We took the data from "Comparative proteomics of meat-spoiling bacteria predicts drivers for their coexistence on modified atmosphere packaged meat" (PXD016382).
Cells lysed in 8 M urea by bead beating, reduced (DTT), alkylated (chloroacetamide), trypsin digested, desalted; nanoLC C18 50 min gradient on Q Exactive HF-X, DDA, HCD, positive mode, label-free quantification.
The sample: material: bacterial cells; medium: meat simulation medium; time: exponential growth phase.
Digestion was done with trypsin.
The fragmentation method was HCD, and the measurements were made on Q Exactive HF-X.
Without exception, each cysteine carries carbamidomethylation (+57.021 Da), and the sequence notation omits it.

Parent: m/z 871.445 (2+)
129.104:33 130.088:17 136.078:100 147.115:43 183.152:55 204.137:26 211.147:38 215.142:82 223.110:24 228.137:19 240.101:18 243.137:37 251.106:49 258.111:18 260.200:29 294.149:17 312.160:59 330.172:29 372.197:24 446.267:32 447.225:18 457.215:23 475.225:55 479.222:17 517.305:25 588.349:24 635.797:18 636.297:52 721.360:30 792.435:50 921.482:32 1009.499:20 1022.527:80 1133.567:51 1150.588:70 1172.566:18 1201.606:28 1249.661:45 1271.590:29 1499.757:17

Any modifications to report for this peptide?
No.

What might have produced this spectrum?
EISYVQTEGFAAGELK - very high

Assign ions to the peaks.
  129.104 y1-H2O
  130.088 y1-NH3
  136.078 imm. Y
  147.115 y1
  215.142 a2
  223.110 int. SY-CO
  228.137 int. VQ
  240.101 int. AGE-H2O
  243.137 b2
  251.106 int. SY
  258.111 int. AGE
  260.200 y2
  312.160 b3-H2O
  330.172 b3
  446.267 y4
  475.225 b4-H2O
  517.305 y5
  588.349 y6
  792.435 y8
  921.482 y9
  1022.527 y10
  1133.567 y11-NH3
  1150.588 y11
  1249.661 y12
  1499.757 y14

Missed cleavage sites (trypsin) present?
There are none.

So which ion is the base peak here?
At m/z 136.078: imm. Y, corresponding to the immonium ion of tyrosine.